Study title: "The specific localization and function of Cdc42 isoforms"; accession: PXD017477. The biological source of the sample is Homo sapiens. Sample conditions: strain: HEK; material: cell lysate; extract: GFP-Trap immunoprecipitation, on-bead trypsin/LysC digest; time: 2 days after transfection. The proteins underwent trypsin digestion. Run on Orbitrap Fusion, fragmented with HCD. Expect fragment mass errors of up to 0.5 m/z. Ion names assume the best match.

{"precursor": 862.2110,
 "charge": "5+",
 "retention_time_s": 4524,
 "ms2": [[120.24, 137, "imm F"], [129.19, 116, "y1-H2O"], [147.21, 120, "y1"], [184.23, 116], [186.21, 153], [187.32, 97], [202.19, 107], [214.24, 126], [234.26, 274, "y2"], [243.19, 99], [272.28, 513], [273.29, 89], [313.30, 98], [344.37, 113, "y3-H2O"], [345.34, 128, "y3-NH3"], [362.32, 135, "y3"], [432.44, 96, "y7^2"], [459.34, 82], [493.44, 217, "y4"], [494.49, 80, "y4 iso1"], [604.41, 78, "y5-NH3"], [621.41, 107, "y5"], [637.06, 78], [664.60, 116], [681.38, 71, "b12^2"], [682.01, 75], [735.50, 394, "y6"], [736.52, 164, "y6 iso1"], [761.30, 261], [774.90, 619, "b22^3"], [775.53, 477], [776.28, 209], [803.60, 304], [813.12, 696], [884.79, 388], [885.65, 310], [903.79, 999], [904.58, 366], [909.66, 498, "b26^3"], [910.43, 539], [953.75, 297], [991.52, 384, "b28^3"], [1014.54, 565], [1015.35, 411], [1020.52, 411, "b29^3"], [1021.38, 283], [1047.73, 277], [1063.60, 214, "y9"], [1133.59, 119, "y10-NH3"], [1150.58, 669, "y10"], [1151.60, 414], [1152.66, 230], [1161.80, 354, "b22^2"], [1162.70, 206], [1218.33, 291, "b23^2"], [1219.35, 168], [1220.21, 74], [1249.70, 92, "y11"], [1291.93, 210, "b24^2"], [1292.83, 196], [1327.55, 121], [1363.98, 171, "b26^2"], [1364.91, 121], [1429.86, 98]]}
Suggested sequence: IDRSMIGEPTNFVHTAHVGSGDLFSGMNSVSSIQNQMQSK
Match probability: 99%
Alternatives: none in contention
PTMs: none; Formula: C181H288N54O62S3; Precursor mass error: -0.4 ppm; Explained intensity: 39%; Cleavages seen: 16 of 39; Source protein: CDC42 small effector protein 2 (CDC42SE2, Q9NRR3); Position in protein: 24-63; Precursor neutral mass: 4306.019 Da